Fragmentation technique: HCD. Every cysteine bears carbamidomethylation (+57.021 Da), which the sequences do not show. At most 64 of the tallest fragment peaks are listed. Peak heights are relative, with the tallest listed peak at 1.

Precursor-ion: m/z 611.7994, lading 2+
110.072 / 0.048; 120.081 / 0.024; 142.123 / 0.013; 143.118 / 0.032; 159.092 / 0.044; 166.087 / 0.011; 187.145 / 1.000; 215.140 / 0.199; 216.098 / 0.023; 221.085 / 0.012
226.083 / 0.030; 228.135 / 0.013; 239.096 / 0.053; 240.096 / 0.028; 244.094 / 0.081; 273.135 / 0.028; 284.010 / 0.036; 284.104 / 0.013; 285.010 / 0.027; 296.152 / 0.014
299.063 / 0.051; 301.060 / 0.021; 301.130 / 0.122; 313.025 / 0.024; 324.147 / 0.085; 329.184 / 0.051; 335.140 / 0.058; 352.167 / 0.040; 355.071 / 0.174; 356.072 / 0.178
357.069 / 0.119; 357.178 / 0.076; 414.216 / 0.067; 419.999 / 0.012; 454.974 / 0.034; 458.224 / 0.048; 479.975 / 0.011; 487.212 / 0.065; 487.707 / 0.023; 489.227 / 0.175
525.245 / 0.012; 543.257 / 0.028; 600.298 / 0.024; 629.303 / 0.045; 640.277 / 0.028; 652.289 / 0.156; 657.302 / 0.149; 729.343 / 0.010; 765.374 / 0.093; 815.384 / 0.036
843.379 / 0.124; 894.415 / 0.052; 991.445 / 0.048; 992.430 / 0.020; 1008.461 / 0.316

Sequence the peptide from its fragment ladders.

Precursor (2+) at m/z 611.7994: neutral mass 1221.584 Da.

y-ion series, C-terminus onward, starting at 19.018 (water plus a proton):
y1 166.087: +147.069 = F
y2 352.167: +186.080 = W
y3 489.227: +137.060 = H
y4 652.289: +163.062 = Y
y5 765.374: +113.085 = L/I
y6 894.415: +129.041 = E
y7 1008.461: +114.046 = N
End of the y ladder to MH+: 214.13 = a gap, perhaps L/I + T

b ions in order from the N-terminus, measured from a proton (1.007):
b2 215.140: +214.133 = a gap, perhaps L/I + T
b3 329.184: +114.044 = N
b4 458.224: +129.040 = E

Combined: <214.133>NELYHWF. These steps give only the mass of each gap. Read L as L or I.

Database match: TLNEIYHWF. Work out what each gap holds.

Gap 214.133 -> TL (214.132)
The peptide's calculated mass is 1221.582 Da.

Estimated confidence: high, 99%
Peaks accounted for:
imm(H) 110.07
imm(F) 120.08
imm(W) 159.09
y1 166.09
a2 187.15
b2 215.14
internal-NE-CO 216.10
internal-NE-H2O 226.08
internal-LN 228.14
internal-NE 244.09
internal-YH-CO 273.14
internal-HW-CO 296.15
internal-YH 301.13
internal-HW 324.15
b3 329.18
y2 352.17
internal-LNE 357.18
internal-IYH 414.22
b4 458.22
internal-YHW 487.21
y3 489.23
internal-EIYH 543.26
internal-IYHW 600.30
y4 652.29
y5 765.37
y6 894.42
y7 1008.46